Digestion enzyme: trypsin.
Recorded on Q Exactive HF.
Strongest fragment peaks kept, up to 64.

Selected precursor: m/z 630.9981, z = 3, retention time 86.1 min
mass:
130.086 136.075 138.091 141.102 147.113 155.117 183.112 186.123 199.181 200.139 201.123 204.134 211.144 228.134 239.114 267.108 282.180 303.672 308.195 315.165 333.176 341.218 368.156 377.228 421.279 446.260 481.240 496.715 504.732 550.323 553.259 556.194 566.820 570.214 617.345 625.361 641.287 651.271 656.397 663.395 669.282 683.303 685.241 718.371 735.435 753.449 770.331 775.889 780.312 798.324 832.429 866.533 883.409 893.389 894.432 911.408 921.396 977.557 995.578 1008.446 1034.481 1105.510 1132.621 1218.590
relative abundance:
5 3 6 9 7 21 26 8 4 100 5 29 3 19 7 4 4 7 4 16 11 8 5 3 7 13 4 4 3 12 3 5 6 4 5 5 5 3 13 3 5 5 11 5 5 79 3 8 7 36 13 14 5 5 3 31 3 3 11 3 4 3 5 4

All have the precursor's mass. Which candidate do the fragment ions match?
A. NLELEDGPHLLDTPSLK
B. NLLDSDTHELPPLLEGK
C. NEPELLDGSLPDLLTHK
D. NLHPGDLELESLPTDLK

(B)
Count of matched b and y ions: 3 for A, 16 for B, 1 for C and 3 for D.

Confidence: high, 99%
Peak annotations: y1-NH3 (130.086); y1 (147.113); y2-H2O (186.123); a2 (200.139); y2 (204.134); LP internal (211.144); b2 (228.134); TH internal (239.114); HE internal (267.108); LPP internal (308.195); y3-H2O (315.165); y3 (333.176); b3 (341.218); THE internal (368.156); y7^2+ (377.228); LPPL internal (421.279); y4 (446.260); THEL internal (481.240); PPLLE internal (550.323); y10^2+ (566.820); y11^2+ (617.345); y6 (656.397); y13^2+ (718.371); y7-H2O (735.435); y7 (753.449); y14^2+ (775.889); y15^2+ (832.429); y8 (866.533); y9-H2O (977.557); y9 (995.578)